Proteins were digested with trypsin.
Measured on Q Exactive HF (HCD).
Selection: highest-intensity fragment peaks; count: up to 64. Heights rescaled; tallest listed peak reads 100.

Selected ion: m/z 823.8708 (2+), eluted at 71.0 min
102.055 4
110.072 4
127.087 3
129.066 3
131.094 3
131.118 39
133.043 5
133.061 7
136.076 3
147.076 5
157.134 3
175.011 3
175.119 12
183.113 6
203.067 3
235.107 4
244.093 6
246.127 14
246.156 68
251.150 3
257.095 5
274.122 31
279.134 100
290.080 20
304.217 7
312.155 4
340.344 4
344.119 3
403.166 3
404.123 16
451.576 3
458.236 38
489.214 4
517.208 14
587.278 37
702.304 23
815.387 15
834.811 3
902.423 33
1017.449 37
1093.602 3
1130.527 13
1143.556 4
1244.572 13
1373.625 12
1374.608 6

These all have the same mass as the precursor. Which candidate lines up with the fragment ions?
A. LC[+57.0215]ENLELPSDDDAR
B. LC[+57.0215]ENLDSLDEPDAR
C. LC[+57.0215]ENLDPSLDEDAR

B, peptide LC[+57.0215]ENLDSLDEPDAR. b and y ions matched in the spectrum: 9 for A, 14 for B and 10 for C.

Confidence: 0.99
Matched peaks: 175.119 -> y_1 +R | 246.156 -> y_2 +A | 458.236 -> y_4 +PD | 587.278 -> y_5 +E | 702.304 -> y_6 +D | 815.387 -> y_7 +L | 902.423 -> y_8 +S | 1017.449 -> y_9 +D | 1130.527 -> y_10 +L | 1244.572 -> y_11 +N | 1373.625 -> y_12 +E | 274.122 -> b_2 +LC[+57.0215] | 403.166 -> b_3 +E | 517.208 -> b_4 +N | 246.127 -> a_2 | 489.214 -> a_4 | 203.067 -> DS internal | 244.093 -> EN internal | 290.080 -> C[+57.0215]E internal | 404.123 -> C[+57.0215]EN internal | 102.055 -> imm(E) | 133.043 -> imm(C(cam))